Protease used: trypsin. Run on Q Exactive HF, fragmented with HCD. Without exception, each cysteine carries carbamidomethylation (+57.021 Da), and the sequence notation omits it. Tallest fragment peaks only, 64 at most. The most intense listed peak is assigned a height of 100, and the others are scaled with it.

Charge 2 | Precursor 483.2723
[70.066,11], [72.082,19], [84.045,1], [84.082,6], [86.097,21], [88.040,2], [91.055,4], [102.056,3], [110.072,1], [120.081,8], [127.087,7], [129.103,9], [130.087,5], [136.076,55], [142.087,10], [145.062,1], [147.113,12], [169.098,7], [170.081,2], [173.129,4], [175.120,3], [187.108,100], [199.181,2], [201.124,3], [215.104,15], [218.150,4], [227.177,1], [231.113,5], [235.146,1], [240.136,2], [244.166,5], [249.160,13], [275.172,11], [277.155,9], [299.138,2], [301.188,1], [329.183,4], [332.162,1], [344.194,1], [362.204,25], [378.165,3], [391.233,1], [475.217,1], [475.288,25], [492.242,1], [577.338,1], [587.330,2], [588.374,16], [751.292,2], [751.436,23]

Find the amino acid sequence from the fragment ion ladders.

The precursor ion (m/z 483.2723, charge 2+) has a neutral mass of 964.530 Da.

y fragments, read from the C-terminus, starting with one water and one proton (19.018):
y1 147.113: +128.095 = K
y2 218.150: +71.037 = A
y3 275.172: +57.022 = G
y4 362.204: +87.032 = S
y5 475.288: +113.084 = L/I
y6 588.374: +113.086 = L/I
y7 751.436: +163.062 = Y
Mass difference, last y ion to MH+: 214.10 = a gap that may be D + V (this step gives no order)

Here is the b series, read from the N-terminus and starting from a proton (1.007):
b2 215.104: +214.097 = a gap that may be D + V (this step gives no order)
b3 378.165: +163.061 = Y

Sequence with mass gaps: [214.097]YLLSGAK. L is written for L/I.

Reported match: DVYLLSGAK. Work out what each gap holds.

214.097 = DV (calculated 214.095)
Total: 964.523 Da calculated, 964.530 Da from the precursor.

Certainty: very high
Annotated peaks:
| m/z | ion |
|---|---|
| 187.108 | a2 |
| 136.076 | immonium Y |
| 475.288 | y5 |
| 362.204 | y4 |
| 751.436 | y7 |
| 86.097 | immonium L/I |
| 72.082 | immonium V |
| 588.374 | y6 |
| 215.104 | b2 |
| 249.160 | int(YL-CO) |
| 147.113 | y1 |
| 275.172 | y3 |
| 277.155 | int(YL) |
| 129.103 | y1-H2O |
| 84.082 | immonium K-NH3 |
| 130.087 | y1-NH3 |
| 218.150 | y2 |
| 329.183 | int(LSGA) |
| 378.165 | b3 |
| 201.124 | y2-NH3 |
| 88.040 | a1 |
| 199.181 | int(LL-CO) |
| 227.177 | int(LL) |
| 344.194 | y4-H2O |
| 145.062 | int(SG) |